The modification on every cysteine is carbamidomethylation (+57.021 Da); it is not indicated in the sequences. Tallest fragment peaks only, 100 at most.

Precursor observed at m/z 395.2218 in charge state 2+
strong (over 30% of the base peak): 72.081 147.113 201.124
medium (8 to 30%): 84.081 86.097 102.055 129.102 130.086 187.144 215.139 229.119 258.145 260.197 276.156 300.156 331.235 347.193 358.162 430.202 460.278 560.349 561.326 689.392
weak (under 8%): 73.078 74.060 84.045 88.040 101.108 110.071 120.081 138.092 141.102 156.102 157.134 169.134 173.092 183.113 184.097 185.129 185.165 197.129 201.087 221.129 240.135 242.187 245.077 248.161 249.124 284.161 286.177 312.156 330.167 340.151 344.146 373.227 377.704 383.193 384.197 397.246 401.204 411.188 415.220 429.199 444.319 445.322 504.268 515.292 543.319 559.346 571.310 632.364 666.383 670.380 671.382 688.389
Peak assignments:
- 147.11: y1 +K
- 276.16: y2 +E
- 347.19: y3 +A
- 460.28: y4 +I
- 561.33: y5 +T
- 229.12: b2 +N[Deamidated]I
- 330.17: b3 +T
- 129.10: y1-H2O
- 130.09: y1-NH3
- 258.15: y2-H2O
- 543.32: y5-H2O
- 312.16: b3-H2O
- 88.04: a1
- 201.12: a2
- 157.13: IA-CO internal
- 173.09: AE-CO internal
- 185.13: IA internal
- 187.14: IT-CO internal
- 197.13: IT-H2O internal
- 201.09: AE internal
- 215.14: IT internal
- 286.18: TIA internal
- 415.22: TIAE internal
- 74.06: imm. T
- 84.05: imm. E-H2O
- 84.08: imm. K-NH3
- 86.10: imm. L/I
- 101.11: imm. K
- 102.06: imm. E
Best hit: N[Deamidated]ITIAEK (very high)
Modifications: deamidation on N1 | Elemental formula: C34H60N8O13 | Mass error: +1.3 ppm | Share of listed intensity explained: 55% | Bonds covered: 5 of 6

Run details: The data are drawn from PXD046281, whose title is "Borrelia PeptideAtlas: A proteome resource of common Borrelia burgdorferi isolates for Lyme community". The sample originates from Borreliella burgdorferi. Sample conditions: run type: fraction series; strain: B31-5A4; extract: total proteome, high pH reversed-phase fractionation; fraction: fraction 6.